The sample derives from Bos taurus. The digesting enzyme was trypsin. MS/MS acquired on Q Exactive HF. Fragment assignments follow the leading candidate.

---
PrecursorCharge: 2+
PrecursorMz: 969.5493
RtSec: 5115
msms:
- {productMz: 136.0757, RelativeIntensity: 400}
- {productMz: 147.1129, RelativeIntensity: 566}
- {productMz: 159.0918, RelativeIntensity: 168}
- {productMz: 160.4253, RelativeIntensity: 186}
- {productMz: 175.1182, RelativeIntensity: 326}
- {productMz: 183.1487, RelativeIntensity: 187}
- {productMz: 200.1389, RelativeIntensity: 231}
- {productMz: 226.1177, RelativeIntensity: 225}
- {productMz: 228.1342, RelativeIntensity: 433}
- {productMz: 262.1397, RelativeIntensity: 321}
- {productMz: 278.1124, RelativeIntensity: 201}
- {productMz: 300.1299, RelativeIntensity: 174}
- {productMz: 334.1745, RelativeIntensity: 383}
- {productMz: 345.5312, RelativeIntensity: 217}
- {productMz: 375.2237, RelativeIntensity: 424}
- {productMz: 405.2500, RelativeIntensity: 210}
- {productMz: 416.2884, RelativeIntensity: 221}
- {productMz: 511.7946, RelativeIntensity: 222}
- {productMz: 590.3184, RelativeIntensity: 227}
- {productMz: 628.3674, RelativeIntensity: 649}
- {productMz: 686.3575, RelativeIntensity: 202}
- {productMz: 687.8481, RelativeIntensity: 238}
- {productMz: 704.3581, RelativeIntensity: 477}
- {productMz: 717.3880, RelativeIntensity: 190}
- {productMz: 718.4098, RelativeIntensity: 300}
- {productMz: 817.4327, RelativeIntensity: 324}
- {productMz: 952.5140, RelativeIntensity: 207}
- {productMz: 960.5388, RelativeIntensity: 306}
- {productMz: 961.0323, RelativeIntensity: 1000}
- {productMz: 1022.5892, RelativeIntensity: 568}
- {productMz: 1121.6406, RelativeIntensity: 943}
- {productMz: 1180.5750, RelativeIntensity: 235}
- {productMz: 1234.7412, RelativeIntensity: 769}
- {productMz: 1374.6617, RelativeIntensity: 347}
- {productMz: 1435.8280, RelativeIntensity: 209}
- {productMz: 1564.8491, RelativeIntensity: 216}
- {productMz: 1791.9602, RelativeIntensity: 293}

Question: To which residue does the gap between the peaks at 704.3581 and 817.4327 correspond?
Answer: For a gap of 113.0746, the match is leucine or isoleucine (L/I), with residue mass 113.0841.

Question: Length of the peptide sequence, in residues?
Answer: A total of 17 residues.

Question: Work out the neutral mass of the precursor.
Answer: Evaluating 2 × (m/z − 1.00728) gives 1937.084 Da.

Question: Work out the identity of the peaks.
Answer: 147.1129 = y1+ | 262.1397 = y2+ | 375.2237 = y3+ | 590.3184 = y5+ | 704.3581 = y6+ | 817.4327 = y7+ | 1022.5892 = b9+ | 511.7946 = b9++ | 1121.6406 = b10+ | 1234.7412 = b11+ | 1435.8280 = b13+ | 718.4098 = b13++ | 1791.9602 = b16+ | 686.3575 = y6-H2O+ | 960.5388 = precursor-H2O++ | 961.0323 = precursor-NH3++ | 200.1389 = int. IN-CO | 228.1342 = int. IN

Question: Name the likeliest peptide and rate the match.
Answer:
1) RPVPLC(pam)SVVVINSQLDK (99%)

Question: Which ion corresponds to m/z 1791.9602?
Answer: m/z 1791.9602, ion b16+, the first 16 residues (RPVPLCSVVVINSQLD), charge 1+.

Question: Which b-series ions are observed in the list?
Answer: b9, b10, b11, b13 and b16.

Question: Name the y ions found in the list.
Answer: y1, y2, y3, y5, y6 and y7.